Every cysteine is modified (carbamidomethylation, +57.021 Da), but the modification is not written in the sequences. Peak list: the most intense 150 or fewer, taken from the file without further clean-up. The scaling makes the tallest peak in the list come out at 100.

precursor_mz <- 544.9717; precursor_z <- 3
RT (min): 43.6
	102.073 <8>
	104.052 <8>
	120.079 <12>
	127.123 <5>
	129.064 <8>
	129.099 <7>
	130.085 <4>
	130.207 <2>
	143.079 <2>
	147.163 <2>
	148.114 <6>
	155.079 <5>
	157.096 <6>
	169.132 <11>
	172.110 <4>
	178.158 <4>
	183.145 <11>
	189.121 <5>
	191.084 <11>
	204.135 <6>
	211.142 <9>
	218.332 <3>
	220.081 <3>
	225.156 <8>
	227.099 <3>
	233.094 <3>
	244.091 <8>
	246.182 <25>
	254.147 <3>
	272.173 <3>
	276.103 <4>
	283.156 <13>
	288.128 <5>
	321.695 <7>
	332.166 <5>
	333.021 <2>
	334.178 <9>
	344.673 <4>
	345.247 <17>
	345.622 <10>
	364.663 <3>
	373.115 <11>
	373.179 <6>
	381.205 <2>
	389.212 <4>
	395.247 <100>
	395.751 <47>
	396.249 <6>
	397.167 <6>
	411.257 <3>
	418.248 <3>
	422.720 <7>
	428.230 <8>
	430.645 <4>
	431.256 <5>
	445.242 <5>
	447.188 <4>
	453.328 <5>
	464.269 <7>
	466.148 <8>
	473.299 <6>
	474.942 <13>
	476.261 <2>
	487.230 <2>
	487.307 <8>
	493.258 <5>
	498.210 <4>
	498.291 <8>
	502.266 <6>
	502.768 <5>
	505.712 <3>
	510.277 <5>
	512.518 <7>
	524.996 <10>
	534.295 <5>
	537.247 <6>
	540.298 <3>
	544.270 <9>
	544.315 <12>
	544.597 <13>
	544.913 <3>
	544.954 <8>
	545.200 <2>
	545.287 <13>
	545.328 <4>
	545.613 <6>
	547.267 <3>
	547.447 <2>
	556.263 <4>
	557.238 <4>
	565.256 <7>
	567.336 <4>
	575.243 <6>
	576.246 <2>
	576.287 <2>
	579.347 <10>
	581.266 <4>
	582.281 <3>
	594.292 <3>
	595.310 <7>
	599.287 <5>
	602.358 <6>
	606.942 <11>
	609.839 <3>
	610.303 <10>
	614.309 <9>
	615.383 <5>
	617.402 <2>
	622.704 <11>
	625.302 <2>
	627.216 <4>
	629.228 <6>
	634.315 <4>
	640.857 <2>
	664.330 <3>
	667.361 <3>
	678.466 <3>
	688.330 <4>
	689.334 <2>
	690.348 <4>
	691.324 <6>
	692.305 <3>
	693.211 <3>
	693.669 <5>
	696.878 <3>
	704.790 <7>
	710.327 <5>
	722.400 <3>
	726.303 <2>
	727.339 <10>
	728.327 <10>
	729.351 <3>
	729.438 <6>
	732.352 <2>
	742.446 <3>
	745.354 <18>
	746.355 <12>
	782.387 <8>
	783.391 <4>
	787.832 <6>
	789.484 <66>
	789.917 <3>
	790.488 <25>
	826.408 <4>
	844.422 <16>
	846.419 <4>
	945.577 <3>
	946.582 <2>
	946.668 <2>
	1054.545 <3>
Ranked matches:
- SMLDQLGVPLYAVVK 0.99
Formula: C75H125N17O21S | Calculated monoisotopic mass: 1631.8957 Da | Mass error: -1.5 ppm | Matched intensity: 42% | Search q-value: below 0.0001 | Protein match: Peroxiredoxin-like 2A (PRXL2A, Q9BRX8) | Protein positions: 100-114 | Order not shown by the fragments: S1-L3, P9-L10, Y11-A12, V14-K15
Annotated peaks: 104.052 = M immonium; 130.085 = y_1-NH3; 191.084 = a_2; 246.182 = y_2; 254.147 = internal GVP; 332.166 = b_3; 334.178 = internal YAV; 345.247 = y_3; 395.247 = y_7^2; 395.751 = y_7^2 13C; 396.249 = y_7^2 13C2; 445.242 = internal PLYA; 447.188 = b_4; 473.299 = y_9^2; 544.315 = internal PLYAV; 557.238 = b_5-H2O; 575.243 = b_5; 576.246 = b_5 13C; 579.347 = y_5; 688.330 = b_6; 689.334 = b_6 13C; 727.339 = b_7-H2O; 728.327 = b_7-NH3; 745.354 = b_7; 746.355 = b_7 13C; 789.484 = y_7; 790.488 = y_7 13C; 826.408 = b_8-H2O; 844.422 = b_8; 945.577 = y_9; 946.582 = y_9 13C; 1054.545 = b_10

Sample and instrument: Source organism: Homo sapiens. Recorded for this sample: strain: HepaRG; material: differentiated HepaRG cells; genotype: vector control. Proteins were cut into peptides with trypsin. The instrument in this experiment was 6550 iFunnel Q-TOF LC/MS.